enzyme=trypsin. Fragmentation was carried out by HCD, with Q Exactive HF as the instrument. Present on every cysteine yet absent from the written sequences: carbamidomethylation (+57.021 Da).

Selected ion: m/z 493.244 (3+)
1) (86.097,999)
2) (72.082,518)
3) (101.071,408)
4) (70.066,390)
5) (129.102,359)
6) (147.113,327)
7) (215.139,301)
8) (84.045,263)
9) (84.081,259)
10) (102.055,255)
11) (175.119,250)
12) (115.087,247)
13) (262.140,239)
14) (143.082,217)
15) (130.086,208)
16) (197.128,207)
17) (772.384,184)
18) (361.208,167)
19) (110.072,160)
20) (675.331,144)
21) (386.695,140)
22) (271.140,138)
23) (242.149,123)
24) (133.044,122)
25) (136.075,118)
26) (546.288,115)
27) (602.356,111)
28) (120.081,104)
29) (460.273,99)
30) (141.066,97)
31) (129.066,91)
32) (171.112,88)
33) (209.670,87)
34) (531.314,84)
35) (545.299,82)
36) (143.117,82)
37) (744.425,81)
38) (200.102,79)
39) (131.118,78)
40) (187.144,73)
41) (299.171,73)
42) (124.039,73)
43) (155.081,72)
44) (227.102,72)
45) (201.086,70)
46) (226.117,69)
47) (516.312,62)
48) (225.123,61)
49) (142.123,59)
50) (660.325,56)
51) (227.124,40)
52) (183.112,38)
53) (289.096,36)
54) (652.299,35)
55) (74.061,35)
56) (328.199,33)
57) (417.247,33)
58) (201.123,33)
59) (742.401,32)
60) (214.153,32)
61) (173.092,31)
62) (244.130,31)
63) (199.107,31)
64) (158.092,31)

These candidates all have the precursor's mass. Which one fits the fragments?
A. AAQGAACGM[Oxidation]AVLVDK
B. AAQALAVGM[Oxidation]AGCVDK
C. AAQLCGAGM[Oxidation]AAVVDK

C, peptide AAQLCGAGM[Oxidation]AAVVDK. Count the b and y ions that match: 6 for A, 6 for B and 9 for C.

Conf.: 0.99
Peak annotations:
y1: 147.11
y1^2: 74.06
y2: 262.14
y3: 361.21
y4: 460.27
y5: 531.31
y6: 602.36
b2: 143.08
b3: 271.14
y1-18: 129.10
y1-17: 130.09
y2-18: 244.13
a2: 115.09
internal AAV: 242.15
internal CGA: 289.10
imm(V): 72.08
imm(Q-17): 84.05
imm(K-17): 84.08
imm(L/I): 86.10
imm(Q): 101.07
imm(C(cam)): 133.04